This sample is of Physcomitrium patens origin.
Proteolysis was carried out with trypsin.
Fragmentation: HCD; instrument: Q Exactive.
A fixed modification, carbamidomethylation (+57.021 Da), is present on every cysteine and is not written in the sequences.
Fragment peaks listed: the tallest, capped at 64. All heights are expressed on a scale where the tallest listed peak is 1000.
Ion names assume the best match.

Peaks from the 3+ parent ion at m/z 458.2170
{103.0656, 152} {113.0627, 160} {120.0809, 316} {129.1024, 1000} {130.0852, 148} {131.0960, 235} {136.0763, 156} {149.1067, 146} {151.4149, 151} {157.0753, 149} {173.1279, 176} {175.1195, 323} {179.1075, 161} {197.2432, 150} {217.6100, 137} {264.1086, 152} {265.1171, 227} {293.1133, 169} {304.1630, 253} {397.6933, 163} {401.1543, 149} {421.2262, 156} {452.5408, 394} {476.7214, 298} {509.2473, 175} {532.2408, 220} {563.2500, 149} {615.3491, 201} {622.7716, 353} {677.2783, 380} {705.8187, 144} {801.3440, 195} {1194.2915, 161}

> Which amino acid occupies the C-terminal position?
Arginine, i.e. R.

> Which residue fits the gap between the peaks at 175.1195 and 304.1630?
A gap of 129.0435 fits glutamate (E), residue mass 129.0426.

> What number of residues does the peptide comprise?
The peptide has 10 residues.

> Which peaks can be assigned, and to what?
175.1195: y1 +R
304.1630: y2 +E
677.2783: y5 +DEE
476.7214: y7²⁺ +FK
622.7716: y9²⁺ +YE
532.2408: y8-H2O²⁺
397.6933: b6-NH3²⁺
452.5408: precursor-NH3³⁺
120.0809: Imm-F
136.0763: Imm-Y

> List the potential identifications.
- KYEFKDEEER (prob. 0.99)

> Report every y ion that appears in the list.
y1, y2, y5, y7 and y9.

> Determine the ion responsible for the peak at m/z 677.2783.
Identity of m/z 677.2783: y5 - the last 5 residues (DEEER), charge 1+.

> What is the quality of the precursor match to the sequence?
The m/z should be 458.2175 in theory, so the error is -1.1 ppm.